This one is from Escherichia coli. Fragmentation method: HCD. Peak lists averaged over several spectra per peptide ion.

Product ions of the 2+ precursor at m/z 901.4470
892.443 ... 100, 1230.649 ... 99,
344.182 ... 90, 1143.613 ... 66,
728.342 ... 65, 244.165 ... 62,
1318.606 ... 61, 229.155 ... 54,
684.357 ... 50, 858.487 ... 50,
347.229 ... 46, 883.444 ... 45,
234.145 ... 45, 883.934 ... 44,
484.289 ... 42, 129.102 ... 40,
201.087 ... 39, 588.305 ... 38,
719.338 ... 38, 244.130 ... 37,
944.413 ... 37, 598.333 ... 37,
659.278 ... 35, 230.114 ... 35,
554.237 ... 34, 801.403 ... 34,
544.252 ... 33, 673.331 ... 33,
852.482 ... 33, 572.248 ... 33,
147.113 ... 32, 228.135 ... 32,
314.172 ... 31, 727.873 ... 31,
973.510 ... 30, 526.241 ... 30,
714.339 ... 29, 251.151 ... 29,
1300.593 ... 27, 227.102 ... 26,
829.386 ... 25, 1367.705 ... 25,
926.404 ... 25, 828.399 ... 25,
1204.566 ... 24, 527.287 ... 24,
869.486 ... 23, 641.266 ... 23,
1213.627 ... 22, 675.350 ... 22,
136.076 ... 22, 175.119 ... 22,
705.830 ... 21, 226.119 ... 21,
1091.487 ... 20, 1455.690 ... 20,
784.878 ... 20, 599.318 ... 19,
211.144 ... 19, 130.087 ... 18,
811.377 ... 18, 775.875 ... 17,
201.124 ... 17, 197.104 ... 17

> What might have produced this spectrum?
- EAFSHSGLDFLNHLSK - 99%

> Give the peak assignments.
mz,ion
147.113,y1
234.145,y2
347.229,y3
484.289,y4
598.333,y5
858.487,y7
973.510,y8
1143.613,y10
1230.649,y11
1367.705,y12
684.357,y12²⁺
727.873,y13²⁺
801.403,y14²⁺
201.087,b2
572.248,b5
659.278,b6
829.386,b8
944.413,b9
1091.487,b10
1204.566,b11
1318.606,b12
728.342,b13²⁺
784.878,b14²⁺
828.399,b15²⁺
129.102,y1-H2O
130.087,y1-NH3
1213.627,y11-NH3
675.350,y12-H2O²⁺
554.237,b5-H2O
641.266,b6-H2O
811.377,b8-H2O
926.404,b9-H2O
1300.593,b12-H2O
719.338,b13-H2O²⁺
775.875,b14-H2O²⁺
544.252,a5
892.443,parent-H2O²⁺
201.124,int LS
228.135,int LN
251.151,int HL

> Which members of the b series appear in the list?
b2, b5, b6, b8, b9, b10, b11, b12, b13, b14 and b15.

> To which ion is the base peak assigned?
The peak at m/z 892.443 comes from parent-H2O²⁺, that is, the whole peptide after loss of water.

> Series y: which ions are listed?
y1, y2, y3, y4, y5, y7, y8, y10, y11, y12, y13 and y14.

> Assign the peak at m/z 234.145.
mz=234.145; ion=y2; description=the last 2 residues (SK), charge 1+